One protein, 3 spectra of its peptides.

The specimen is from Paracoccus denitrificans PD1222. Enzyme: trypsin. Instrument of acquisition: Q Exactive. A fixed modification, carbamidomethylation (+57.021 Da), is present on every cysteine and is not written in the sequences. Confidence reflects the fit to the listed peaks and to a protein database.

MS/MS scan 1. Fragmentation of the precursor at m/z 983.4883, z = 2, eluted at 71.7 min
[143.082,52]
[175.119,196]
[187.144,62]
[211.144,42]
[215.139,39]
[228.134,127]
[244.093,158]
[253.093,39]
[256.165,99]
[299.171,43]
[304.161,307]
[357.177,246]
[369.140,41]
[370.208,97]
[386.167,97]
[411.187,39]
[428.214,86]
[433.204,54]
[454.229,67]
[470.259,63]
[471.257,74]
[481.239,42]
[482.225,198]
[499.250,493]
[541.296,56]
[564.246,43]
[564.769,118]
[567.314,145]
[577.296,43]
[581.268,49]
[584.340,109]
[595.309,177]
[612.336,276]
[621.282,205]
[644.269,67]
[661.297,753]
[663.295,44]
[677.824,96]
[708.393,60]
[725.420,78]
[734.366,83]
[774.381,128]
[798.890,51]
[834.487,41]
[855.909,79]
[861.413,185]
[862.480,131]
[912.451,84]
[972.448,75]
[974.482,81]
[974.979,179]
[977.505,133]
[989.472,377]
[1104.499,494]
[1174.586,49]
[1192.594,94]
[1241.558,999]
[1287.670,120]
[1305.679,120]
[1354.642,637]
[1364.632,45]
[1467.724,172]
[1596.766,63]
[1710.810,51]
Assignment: AALNEIIHDQSLPMEER (prob. 99%)
Peaks accounted for: {"143.082": "b2", "175.119": "y1", "211.144": "LP internal", "228.134": "LN internal", "244.093": "NE internal", "253.093": "HD internal", "256.165": "b3", "299.171": "ALN internal", "304.161": "y2", "357.177": "LNE internal", "370.208": "b4", "428.214": "ALNE internal", "433.204": "y3", "470.259": "LNEI internal", "471.257": "a5", "481.239": "b5-H2O", "482.225": "b5-NH3", "499.250": "b5", "564.246": "y4", "584.340": "a6", "595.309": "b6-NH3", "612.336": "b6", "621.282": "y10²⁺", "644.269": "y5-NH3", "661.297": "y5", "677.824": "y11²⁺", "708.393": "b7-NH3", "725.420": "b7", "734.366": "y12²⁺", "774.381": "y6", "798.890": "y13²⁺", "834.487": "a8", "855.909": "y14²⁺", "861.413": "y7", "862.480": "b8", "912.451": "y15²⁺", "972.448": "y8-NH3", "974.482": "precursor-H2O²⁺", "974.979": "precursor-NH3²⁺", "977.505": "b9", "989.472": "y8", "1104.499": "y9", "1174.586": "b11-H2O", "1192.594": "b11", "1241.558": "y10", "1287.670": "b12-H2O", "1305.679": "b12", "1354.642": "y11", "1467.724": "y12", "1596.766": "y13", "1710.810": "y14"}

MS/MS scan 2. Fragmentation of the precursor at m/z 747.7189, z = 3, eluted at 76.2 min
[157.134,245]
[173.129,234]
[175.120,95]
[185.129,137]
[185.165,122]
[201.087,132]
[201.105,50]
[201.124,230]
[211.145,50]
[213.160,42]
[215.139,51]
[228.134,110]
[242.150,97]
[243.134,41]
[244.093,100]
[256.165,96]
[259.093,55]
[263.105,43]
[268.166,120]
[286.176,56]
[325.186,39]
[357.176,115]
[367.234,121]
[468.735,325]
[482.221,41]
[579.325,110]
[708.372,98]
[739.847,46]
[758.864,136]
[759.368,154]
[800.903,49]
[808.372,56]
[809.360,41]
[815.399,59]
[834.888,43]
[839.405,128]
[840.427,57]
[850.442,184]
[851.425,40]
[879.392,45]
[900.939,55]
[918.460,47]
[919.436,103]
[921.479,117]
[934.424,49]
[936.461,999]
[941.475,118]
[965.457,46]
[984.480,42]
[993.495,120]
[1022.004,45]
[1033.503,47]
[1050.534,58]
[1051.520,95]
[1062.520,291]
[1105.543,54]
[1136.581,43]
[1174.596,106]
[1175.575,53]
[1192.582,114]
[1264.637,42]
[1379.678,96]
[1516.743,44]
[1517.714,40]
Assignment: AALNEIIHDQSLPMEERFK (prob. 99%)
Peaks accounted for: {"157.134": "AL-CO internal", "173.129": "SL-CO internal", "185.129": "AL internal", "201.124": "SL internal", "211.145": "LP internal", "215.139": "EI-CO internal", "228.134": "LN internal", "243.134": "EI internal", "244.093": "NE internal", "256.165": "b3", "259.093": "EE internal", "357.176": "LNE internal", "468.735": "y7²⁺", "482.221": "b5-NH3", "579.325": "y4", "708.372": "y5", "758.864": "y12²⁺", "759.368": "y12²⁺ iso1", "815.399": "y13²⁺", "839.405": "y6", "918.460": "y7-H2O", "919.436": "y7-NH3", "936.461": "y7", "984.480": "y16-H2O²⁺", "993.495": "y16²⁺", "1136.581": "y9", "1174.596": "b11-H2O", "1175.575": "b11-NH3", "1192.582": "b11", "1264.637": "y10", "1379.678": "y11", "1516.743": "y12"}

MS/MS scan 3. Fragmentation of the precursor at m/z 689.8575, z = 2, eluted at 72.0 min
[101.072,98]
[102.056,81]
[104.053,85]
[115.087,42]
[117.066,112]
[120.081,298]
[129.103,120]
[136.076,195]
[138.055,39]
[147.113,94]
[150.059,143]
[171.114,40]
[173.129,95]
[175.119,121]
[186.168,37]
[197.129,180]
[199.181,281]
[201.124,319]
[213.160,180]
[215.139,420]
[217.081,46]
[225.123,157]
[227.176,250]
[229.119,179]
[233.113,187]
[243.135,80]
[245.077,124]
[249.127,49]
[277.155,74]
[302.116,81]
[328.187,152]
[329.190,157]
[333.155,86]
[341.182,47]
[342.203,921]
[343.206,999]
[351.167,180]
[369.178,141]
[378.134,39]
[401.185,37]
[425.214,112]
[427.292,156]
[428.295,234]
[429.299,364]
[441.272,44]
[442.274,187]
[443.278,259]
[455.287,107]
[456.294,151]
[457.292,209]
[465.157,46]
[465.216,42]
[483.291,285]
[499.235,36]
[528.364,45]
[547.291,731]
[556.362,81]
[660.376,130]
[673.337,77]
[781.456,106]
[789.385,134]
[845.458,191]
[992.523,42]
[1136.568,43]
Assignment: ELGSFGQIPGM[Oxidation]VK (prob. 99%)
Peaks accounted for: {"101.072": "Q immonium", "102.056": "a1", "104.053": "M immonium", "120.081": "F immonium", "129.103": "y1-H2O", "147.113": "y1", "215.139": "a2", "225.123": "b2-H2O", "243.135": "b2", "302.116": "PGM[Oxidation] internal", "333.155": "FGQ internal", "369.178": "b4-H2O", "401.185": "PGM[Oxidation]V internal", "483.291": "y5-CH4SO", "547.291": "y5", "660.376": "y6", "781.456": "y8-CH4SO", "845.458": "y8", "992.523": "y9", "1136.568": "y11"}

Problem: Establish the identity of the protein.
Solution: Small ribosomal subunit protein uS14 (rpsN, A1B040).

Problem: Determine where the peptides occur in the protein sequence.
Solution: AALNEIIHDQSLPMEER (25-41), AALNEIIHDQSLPMEERFK (25-43), ELGSFGQIPGMVK (86-98).

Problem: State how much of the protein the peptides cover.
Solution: 32 of 101 residues, which is 32%.